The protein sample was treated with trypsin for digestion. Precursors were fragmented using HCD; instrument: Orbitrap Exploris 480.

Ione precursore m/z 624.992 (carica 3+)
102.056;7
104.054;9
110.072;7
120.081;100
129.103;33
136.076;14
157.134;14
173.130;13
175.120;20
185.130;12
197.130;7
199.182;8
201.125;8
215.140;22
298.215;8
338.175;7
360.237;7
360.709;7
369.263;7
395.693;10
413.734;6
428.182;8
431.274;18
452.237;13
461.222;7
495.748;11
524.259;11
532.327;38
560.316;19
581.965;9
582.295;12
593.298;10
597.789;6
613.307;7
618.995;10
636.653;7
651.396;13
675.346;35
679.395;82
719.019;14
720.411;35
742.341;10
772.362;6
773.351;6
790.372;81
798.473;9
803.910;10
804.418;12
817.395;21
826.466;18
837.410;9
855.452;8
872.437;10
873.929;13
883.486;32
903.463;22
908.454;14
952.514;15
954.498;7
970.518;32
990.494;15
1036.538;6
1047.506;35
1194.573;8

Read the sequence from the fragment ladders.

A neutral mass of 1871.954 Da follows from the precursor at m/z 624.992 with charge 3+.

Series: y; read from: C-terminus; start: water plus a proton (19.018):
y1 175.120: +156.102 = R
y3 360.237: +185.117 = a gap consistent with G + K
y4 431.274: +71.037 = A
y5 560.316: +129.042 = E
y6 675.346: +115.030 = D
y7 790.372: +115.026 = D
y8 903.463: +113.091 = L/I
y9 990.494: +87.031 = S
y10 1047.506: +57.012 = G
y11 1194.573: +147.067 = F
Subtract the last y ion from the whole peptide (MH+): 678.39 = residues not identified by this step

b series, read from the N-terminus, beginning at a proton (1.007):
b 369.263: +368.256 = residues not identified by this step
b 532.327: +163.064 = Y
b 679.395: +147.068 = F
b 826.466: +147.071 = F
b 883.486: +57.020 = G
b 970.518: +87.032 = S

Sequence with mass gaps: [368.256 Da]YFFGSLDDEA[185.117 Da]R. I and L are not distinguished.

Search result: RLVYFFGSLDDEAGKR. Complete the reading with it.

RLV weighs 368.254, for the gap of 368.256.
GK weighs 185.116, for the gap of 185.117.
Whole peptide: calculated 1871.953 Da, measured 1871.954.

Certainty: probable
Assigned peaks:
m/z 175.120: y(1)
m/z 360.237: y(3)
m/z 431.274: y(4)
m/z 560.316: y(5)
m/z 675.346: y(6)
m/z 338.175: y(6)^2+
m/z 790.372: y(7)
m/z 395.693: y(7)^2+
m/z 903.463: y(8)
m/z 452.237: y(8)^2+
m/z 990.494: y(9)
m/z 495.748: y(9)^2+
m/z 1047.506: y(10)
m/z 524.259: y(10)^2+
m/z 1194.573: y(11)
m/z 597.789: y(11)^2+
m/z 369.263: b(3)
m/z 532.327: b(4)
m/z 679.395: b(5)
m/z 826.466: b(6)
m/z 413.734: b(6)^2+
m/z 883.486: b(7)
m/z 970.518: b(8)
m/z 772.362: y(7)-H2O
m/z 773.351: y(7)-NH3
m/z 952.514: b(8)-H2O
m/z 651.396: a(5)
m/z 798.473: a(6)
m/z 618.995: precursor-H2O^3+
m/z 173.130: internal-SL-CO
m/z 201.125: internal-SL
m/z 102.056: imm(E)
m/z 120.081: imm(F)
m/z 136.076: imm(Y)